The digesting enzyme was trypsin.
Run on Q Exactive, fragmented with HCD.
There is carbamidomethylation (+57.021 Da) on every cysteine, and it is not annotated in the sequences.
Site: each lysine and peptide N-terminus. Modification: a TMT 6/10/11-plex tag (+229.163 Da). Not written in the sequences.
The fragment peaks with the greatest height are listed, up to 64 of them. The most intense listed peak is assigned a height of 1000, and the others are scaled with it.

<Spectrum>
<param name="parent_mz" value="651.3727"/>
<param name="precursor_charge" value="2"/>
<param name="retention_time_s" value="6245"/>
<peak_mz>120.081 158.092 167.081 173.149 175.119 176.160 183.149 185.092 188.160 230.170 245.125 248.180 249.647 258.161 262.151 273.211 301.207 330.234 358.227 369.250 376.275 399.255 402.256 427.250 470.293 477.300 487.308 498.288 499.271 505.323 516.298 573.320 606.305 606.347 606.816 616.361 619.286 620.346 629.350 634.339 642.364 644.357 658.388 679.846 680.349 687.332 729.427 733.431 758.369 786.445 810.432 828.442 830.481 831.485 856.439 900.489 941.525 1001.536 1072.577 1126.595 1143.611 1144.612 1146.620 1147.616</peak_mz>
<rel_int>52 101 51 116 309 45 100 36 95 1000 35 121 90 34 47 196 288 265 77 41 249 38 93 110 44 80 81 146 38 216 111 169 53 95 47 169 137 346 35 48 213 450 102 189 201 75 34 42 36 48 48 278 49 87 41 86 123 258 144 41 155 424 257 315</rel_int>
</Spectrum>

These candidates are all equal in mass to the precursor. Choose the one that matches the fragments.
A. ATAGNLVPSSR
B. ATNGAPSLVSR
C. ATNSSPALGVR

B
Tally of matched b and y ions: 8 for A, 14 for B and 7 for C.

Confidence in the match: very strong
Fragment annotation:
175.119,y1
262.151,y2
658.388,y6
729.427,y7
786.445,y8
900.489,y9
1001.536,y10
301.207,b1
402.256,b2
516.298,b3
573.320,b4
644.357,b5
828.442,b7
941.525,b8
158.092,y1-NH3
245.125,y2-NH3
498.288,b3-H2O
499.271,b3-NH3
810.432,b7-H2O
273.211,a1
616.361,a5
642.364,precursor-H2O(2+)
230.170,tag ion